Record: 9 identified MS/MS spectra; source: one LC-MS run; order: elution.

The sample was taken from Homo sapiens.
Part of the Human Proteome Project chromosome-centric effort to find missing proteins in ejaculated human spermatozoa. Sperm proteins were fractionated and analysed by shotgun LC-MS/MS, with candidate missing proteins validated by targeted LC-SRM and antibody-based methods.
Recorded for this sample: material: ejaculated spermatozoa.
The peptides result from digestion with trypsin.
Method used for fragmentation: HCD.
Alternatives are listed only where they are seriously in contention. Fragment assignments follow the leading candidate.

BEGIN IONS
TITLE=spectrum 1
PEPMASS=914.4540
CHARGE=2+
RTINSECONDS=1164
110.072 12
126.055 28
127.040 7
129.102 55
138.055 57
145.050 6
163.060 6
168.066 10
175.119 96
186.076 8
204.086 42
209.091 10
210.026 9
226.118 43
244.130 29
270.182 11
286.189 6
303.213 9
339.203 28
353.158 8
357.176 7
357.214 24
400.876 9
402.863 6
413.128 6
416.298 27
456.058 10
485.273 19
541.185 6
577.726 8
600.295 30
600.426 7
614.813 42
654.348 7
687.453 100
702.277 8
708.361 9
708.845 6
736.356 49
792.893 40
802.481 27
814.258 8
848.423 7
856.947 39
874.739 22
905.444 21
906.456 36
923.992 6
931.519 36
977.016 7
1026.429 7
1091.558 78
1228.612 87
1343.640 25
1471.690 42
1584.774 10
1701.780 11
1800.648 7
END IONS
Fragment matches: 687.453: y6; 175.119: y1; 1228.612: y10; 1091.558: y9; 736.356: y13^2; 226.118: b2-H2O; 1471.690: y13; 614.813: y10^2; 792.893: y14^2; 856.947: y15^2; 931.519: y8; 600.295: b6; 244.130: b2; 339.203: b3-H2O; 802.481: y7; 416.298: y3; 1343.640: y11; 357.214: b3; 905.444: parent-H2O^2; 485.273: b5; 110.072: imm. H; 1584.774: y14; 303.213: y2; 848.423: y15-NH3^2; 600.426: y5; 357.176: internal LGAD; 1026.429: b9; 413.128: internal DHC(cam); 286.189: y2-NH3
Call: DKLGADHC(cam)EDSAILKR (confidence 99%)
Modified residues: carbamidomethylation on C8
Molecular formula: C75H126N24O27S
Mass error: -0.6 ppm

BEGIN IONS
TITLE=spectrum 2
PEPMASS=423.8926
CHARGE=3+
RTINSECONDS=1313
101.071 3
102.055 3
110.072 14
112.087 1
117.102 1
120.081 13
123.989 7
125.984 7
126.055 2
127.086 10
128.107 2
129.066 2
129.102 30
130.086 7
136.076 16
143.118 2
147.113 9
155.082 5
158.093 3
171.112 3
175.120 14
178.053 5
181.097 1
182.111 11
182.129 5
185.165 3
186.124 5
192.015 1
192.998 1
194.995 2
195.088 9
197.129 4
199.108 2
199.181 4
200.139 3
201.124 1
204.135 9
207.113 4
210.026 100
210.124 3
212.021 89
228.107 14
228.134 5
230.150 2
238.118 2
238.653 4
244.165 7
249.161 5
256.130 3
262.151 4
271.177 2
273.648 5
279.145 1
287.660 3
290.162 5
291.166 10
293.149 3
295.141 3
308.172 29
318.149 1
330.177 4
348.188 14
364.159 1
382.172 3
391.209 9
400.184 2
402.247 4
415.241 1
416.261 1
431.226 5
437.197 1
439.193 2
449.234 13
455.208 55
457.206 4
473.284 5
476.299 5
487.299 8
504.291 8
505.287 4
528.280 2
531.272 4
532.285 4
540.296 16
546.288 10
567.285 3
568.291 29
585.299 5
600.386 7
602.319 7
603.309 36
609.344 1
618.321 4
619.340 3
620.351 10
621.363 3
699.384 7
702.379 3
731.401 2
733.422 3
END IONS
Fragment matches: 455.208: b4; 603.309: y7; 129.102: y1-H2O; 308.172: b3; 568.291: b5; 540.296: a5; 110.072: imm. H; 228.107: b4^2; 348.188: y4; 449.234: y5; 546.288: y6; 291.166: y3; 195.088: b2; 147.113: y1; 391.209: b4-CH4SO; 204.135: y2; 504.291: b5-CH4SO; 130.086: y1-NH3; 585.299: y7-H2O; 290.162: b3-H2O; 186.124: y2-H2O; 273.648: y6^2; 431.226: y5-H2O; 330.177: y4-H2O; 256.130: internal GPT; 702.379: y8; 238.118: internal GPT-H2O; 400.184: internal PTGSG; 528.280: y6-H2O; 437.197: b4-H2O; 318.149: internal GLM(ox)
Call: HGLM(ox)LVGPTGSGK (confidence 99%)
Modified residues: oxidation on M4
Molecular formula: C54H92N16O17S
Mass error: +1.0 ppm

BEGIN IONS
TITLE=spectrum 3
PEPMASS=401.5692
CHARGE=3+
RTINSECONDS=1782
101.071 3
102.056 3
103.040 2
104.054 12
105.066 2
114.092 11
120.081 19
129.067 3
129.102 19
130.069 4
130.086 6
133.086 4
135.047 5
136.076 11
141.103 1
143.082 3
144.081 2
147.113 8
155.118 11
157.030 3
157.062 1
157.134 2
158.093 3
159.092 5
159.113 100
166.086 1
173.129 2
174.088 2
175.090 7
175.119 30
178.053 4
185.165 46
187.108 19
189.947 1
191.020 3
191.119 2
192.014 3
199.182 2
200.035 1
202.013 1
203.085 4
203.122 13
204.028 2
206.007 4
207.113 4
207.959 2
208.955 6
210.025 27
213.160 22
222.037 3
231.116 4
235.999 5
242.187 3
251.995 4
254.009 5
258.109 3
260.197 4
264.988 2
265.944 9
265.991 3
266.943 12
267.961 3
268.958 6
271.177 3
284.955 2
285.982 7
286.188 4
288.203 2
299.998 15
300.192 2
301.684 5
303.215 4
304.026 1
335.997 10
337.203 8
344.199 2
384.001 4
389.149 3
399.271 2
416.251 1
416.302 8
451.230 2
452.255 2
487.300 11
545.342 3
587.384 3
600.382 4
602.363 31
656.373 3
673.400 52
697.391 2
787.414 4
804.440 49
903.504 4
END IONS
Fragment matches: 159.113: a2; 673.400: y6; 804.440: y7; 185.165: internal VL-CO; 602.363: y5; 175.119: y1; 213.160: internal VL; 187.108: b2; 203.122: internal VM-CO; 104.054: imm. M; 416.302: y3; 337.203: y6^2; 175.090: internal MA-CO; 301.684: y5^2; 903.504: y8; 203.085: internal MA; 231.116: internal VM; 303.215: y2; 286.188: y2-NH3; 242.187: internal LK; 101.071: internal AG-CO; 158.093: y1-NH3; 258.109: internal AGE; 545.342: y4; 389.149: internal MAGE; 129.067: internal AG; 656.373: y6-NH3; 102.056: imm. E; 300.192: b3; 452.255: y8^2; 399.271: y3-NH3; 344.199: internal LVM
Call: SVLVMAGELKR (confidence 99%)
Modified residues: none
Molecular formula: C52H95N15O15S
Mass error: +0.4 ppm

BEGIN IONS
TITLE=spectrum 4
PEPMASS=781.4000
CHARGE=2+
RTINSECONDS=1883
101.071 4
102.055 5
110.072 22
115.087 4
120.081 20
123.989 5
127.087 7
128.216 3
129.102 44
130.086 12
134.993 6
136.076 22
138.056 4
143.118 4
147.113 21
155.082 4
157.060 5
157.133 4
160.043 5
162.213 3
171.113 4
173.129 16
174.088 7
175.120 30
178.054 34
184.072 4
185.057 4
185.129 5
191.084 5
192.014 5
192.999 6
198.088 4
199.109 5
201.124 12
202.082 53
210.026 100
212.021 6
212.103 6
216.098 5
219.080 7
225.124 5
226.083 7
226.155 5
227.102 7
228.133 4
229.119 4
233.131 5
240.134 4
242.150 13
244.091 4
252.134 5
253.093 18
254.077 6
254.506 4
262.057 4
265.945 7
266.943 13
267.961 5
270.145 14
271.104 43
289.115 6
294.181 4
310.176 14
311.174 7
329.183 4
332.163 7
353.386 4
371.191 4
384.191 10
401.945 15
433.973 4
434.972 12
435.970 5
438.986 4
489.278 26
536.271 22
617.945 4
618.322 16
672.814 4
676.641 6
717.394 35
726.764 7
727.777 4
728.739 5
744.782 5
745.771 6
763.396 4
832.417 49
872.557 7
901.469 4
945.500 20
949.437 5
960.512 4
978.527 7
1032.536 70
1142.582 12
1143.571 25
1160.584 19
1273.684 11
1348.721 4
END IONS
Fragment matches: 1032.536: y9; 202.082: b2; 832.417: y7; 271.104: b3-H2O; 717.394: y6; 175.120: y1; 489.278: y4; 1143.571: y10-NH3; 945.500: y8; 1160.584: y10; 618.322: y5; 1142.582: y10-H2O; 1273.684: y11; 384.191: b4-H2O; 311.174: internal SLQ-H2O; 174.088: a2; 289.115: b3; 102.055: imm. E; 185.057: b2-NH3; 101.071: imm. Q; 329.183: internal SLQ; 184.072: b2-H2O
Call: NSSLQSIDVESVQR (confidence 90%)
Modified residues: none
Molecular formula: C63H108N20O26
Mass error: +7.1 ppm

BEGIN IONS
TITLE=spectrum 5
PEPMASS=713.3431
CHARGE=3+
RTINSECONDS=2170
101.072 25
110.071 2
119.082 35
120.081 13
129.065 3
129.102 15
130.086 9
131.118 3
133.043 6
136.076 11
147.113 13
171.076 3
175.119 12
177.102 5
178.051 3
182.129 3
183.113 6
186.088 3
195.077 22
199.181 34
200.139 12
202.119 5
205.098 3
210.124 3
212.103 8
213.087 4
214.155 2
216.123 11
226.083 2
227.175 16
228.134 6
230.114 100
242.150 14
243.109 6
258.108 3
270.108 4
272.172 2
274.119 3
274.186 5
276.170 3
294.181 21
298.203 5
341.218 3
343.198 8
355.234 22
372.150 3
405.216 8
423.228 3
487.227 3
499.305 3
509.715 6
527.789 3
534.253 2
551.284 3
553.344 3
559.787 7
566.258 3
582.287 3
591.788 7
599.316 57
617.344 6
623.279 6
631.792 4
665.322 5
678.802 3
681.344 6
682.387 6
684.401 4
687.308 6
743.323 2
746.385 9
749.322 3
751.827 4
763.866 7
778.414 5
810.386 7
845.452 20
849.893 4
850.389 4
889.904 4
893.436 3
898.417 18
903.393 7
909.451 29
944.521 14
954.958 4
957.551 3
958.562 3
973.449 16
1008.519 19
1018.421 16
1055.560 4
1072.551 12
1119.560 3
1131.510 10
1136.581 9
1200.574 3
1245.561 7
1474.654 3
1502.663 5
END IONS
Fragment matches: 230.114: b2; 101.072: imm. Q; 294.181: y2; 898.417: y15^2; 129.102: y1-H2O; 120.081: imm. F; 147.113: y1; 130.086: y1-NH3; 343.198: b3; 405.216: y3-H2O; 212.103: b2-H2O; 763.866: y12^2; 202.119: a2; 665.322: y5; 778.414: y6; 850.389: y14^2+i; 213.087: b2-NH3; 889.904: y15-NH3^2; 270.108: internal PGD; 849.893: y14^2; 954.958: y16^2; 423.228: y3; 893.436: y7; 276.170: y2-H2O; 551.284: y4; 487.227: internal DSQR; 372.150: internal NQE; 534.253: y4-NH3
Call: TQLPGDSQRFDDINQEFK (confidence 99%)
Modified residues: none
Molecular formula: C92H140N26O33
Mass error: -0.1 ppm

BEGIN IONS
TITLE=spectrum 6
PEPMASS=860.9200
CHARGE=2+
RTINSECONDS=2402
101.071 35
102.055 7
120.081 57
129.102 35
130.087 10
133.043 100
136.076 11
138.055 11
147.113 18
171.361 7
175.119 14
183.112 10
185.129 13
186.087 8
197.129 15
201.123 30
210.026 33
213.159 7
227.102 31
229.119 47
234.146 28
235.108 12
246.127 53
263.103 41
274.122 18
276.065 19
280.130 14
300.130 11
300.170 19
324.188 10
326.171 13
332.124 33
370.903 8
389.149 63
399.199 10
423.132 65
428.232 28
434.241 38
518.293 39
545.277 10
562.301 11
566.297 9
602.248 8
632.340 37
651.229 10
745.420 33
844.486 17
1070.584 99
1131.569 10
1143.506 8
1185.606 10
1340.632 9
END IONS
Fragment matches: 133.043: imm. C(cam); 1070.584: y10; 423.132: b3; 389.149: internal DC(cam)L; 120.081: imm. F; 263.103: b2; 518.293: y5; 632.340: y6; 101.071: imm. Q; 129.102: y1-H2O; 745.420: y7; 234.146: y2; 147.113: y1; 844.486: y8; 326.171: internal LDP; 235.108: a2; 300.130: internal NGQ; 399.199: internal NGQV; 130.087: y1-NH3; 1185.606: y11; 102.055: imm. E
Call: FDC(cam)LDPEVLNGQVSK (confidence 90%)
Modified residues: carbamidomethylation on C3
Molecular formula: C74H117N19O26S
Mass error: +6.8 ppm

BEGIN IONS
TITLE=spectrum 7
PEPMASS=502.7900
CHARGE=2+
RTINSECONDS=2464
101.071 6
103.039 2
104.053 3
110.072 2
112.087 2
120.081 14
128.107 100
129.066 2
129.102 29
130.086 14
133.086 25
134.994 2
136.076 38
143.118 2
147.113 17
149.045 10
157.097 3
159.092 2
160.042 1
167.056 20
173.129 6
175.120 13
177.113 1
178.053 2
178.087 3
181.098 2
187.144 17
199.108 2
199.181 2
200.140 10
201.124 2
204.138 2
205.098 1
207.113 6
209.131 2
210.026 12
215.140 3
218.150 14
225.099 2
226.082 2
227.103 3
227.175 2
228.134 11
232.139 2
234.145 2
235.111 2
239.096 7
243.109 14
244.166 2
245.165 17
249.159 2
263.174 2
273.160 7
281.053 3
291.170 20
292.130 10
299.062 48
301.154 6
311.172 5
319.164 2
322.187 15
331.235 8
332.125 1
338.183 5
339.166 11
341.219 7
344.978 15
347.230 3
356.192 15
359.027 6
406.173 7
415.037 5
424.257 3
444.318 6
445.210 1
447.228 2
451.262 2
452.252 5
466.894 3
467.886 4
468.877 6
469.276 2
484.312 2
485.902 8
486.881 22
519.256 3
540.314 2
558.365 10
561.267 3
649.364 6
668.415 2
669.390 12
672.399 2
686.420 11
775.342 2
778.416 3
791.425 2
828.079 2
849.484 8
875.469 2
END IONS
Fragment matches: 128.107: a1; 136.076: imm. Y; 129.102: y1-H2O; 291.170: a2; 147.113: y1; 356.192: internal QNL; 218.150: y2; 130.086: y1-NH3; 669.390: y6-NH3; 686.420: y6; 200.140: y2-H2O; 558.365: y5; 849.484: y7; 331.235: y3; 406.173: internal YQN; 341.219: internal NLL; 301.154: b2-H2O; 101.071: imm. Q; 444.318: y4; 519.256: internal YQNL; 561.267: b4; 201.124: y2-NH3; 319.164: b2; 447.228: b3; 469.276: internal QNLL
Call: (ac)-LYQNLLAK (confidence 90%)
Modified residues: acetylation on the N-terminus
Molecular formula: C47H77N11O13
Mass error: -4.8 ppm

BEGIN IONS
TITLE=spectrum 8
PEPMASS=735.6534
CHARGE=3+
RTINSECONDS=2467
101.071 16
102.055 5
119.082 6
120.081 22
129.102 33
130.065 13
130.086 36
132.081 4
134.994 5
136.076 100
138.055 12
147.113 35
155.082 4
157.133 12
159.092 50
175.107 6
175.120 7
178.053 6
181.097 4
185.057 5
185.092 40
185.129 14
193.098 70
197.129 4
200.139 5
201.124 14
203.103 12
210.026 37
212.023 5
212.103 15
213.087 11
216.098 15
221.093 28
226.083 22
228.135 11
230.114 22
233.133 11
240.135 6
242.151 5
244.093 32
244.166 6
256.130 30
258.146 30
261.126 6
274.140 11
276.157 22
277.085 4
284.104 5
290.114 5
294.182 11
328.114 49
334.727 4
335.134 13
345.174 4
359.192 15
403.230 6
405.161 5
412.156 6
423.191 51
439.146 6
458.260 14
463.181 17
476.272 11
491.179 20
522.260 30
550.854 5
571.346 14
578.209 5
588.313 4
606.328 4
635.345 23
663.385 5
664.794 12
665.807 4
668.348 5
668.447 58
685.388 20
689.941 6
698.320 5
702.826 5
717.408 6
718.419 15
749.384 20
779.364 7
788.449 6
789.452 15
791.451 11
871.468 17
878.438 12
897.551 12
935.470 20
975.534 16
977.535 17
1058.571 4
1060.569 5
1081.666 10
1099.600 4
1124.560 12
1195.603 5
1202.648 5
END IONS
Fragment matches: 136.076: imm. Y; 193.098: a2; 423.191: y3; 159.092: imm. W; 328.114: internal PDD; 130.086: y1-NH3; 147.113: y1; 129.102: y1-H2O; 258.146: y2-H2O; 522.260: y4; 221.093: b2; 635.345: y5; 276.157: y2; 685.388: y6-CH4SO; 749.384: y6; 935.470: y7; 491.179: internal PDDY; 871.468: y7-CH4SO; 101.071: imm. Q; 212.103: y3^2; 359.192: y3-CH4SO; 458.260: y4-CH4SO; 571.346: y5-CH4SO; 335.134: b3; 578.209: internal PDDYS; 102.055: imm. E
Call: GYNEPDDYSTQWNLVM(ox)EK (confidence 99%)
Modified residues: oxidation on M16
Molecular formula: C96H137N23O35S
Mass error: +0.7 ppm

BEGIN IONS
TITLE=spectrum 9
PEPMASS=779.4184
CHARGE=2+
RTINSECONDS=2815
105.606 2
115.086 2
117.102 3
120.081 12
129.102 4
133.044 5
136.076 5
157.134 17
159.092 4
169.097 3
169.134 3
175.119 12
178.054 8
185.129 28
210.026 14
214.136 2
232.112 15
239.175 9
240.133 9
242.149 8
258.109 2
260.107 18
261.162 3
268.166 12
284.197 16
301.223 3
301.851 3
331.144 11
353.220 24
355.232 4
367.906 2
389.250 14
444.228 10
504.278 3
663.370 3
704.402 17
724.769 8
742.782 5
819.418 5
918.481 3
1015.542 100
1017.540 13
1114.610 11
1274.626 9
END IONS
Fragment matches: 1015.542: y9; 185.129: b2; 260.107: internal VC(cam); 157.134: a2; 284.197: b3; 232.112: internal VC(cam)-CO; 389.250: y3; 175.119: y1; 1114.610: y10; 444.228: b4; 1274.626: y11; 133.044: imm. C(cam); 819.418: y7; 918.481: y8; 504.278: y4
Call: ALVC(cam)VPVDVTDTLR (confidence 99%)
Modified residues: carbamidomethylation on C4
Molecular formula: C67H116N18O22S
Mass error: -0.6 ppm